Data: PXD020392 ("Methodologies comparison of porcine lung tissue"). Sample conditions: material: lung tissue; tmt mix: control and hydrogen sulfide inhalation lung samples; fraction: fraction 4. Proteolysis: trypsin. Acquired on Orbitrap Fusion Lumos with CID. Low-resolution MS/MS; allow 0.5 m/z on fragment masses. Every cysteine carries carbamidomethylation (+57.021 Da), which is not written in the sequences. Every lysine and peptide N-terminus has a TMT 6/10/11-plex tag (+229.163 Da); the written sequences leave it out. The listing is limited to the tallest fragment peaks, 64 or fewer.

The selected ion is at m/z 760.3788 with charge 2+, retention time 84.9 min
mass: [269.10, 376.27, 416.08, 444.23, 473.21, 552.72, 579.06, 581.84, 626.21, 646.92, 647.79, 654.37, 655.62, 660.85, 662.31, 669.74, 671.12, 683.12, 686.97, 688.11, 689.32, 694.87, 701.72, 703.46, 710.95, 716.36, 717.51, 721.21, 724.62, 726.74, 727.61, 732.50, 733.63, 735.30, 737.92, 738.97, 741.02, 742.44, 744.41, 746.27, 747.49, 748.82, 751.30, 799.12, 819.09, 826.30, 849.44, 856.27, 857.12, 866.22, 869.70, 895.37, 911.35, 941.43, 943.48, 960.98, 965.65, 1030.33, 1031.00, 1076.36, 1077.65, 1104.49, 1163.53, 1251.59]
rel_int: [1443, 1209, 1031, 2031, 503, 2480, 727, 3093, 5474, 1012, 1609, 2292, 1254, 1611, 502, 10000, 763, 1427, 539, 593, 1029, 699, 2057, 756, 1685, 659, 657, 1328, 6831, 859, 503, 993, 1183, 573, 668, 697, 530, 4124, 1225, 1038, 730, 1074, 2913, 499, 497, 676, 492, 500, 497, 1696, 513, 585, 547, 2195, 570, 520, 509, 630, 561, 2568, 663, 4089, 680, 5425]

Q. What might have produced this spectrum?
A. TLPIDGDYFSY
Match confidence: 99%

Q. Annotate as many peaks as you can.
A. 1251.59 b9; 1104.49 b8; 1076.36 y9; 654.37 b4; 941.43 b7; 444.23 b2; 866.22 y7; 269.10 y2; 416.08 y3; 579.06 y4; 826.30 b6

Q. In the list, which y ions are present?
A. y2, y3, y4, y7 and y9.